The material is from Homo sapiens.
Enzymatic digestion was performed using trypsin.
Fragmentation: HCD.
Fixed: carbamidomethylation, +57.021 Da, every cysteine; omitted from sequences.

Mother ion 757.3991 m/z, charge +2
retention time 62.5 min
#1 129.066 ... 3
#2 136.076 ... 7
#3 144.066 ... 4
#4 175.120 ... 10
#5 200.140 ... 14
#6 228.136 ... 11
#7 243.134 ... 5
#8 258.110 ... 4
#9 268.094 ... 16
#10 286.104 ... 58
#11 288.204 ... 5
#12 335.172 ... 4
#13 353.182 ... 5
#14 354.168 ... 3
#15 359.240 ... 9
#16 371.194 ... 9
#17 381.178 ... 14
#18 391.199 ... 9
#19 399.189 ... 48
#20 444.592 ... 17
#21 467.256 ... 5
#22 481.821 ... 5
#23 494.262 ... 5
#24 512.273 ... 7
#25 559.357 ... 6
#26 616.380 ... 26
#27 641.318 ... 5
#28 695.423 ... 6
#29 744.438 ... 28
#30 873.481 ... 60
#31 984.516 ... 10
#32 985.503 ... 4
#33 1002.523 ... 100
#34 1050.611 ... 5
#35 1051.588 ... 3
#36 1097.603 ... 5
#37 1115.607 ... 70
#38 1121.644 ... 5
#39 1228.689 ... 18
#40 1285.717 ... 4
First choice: [Acetyl]-ENLLEEQGSIALR
Confidence: very strong, 99%
Molecular formula: C64H108N18O24
Calculated monoisotopic mass: 1512.7784 Da
Bond coverage: 10 of 12
Protein match: Spectrin alpha chain, non-erythrocytic 1 (SPTAN1, Q13813)
Position in protein: 1033-1045
Observed mass: 1512.784 Da
Residues the ladder does not order: E1-N2, S9-I10
Peak assignments: 144.066 a1; 175.120 y1; 200.140 NL-CO internal; 228.136 NL internal; 243.134 LE internal; 258.110 a2; 268.094 b2-H2O; 286.104 b2; 288.204 y2; 359.240 y3; 371.194 a3; 381.178 b3-H2O; 399.189 b3; 494.262 b4-H2O; 512.273 b4; 559.357 y5; 616.380 y6; 641.318 b5; 744.438 y7; 873.481 y8; 984.516 y9-H2O; 985.503 y9-NH3; 1002.523 y9; 1097.603 y10-H2O; 1115.607 y10; 1228.689 y11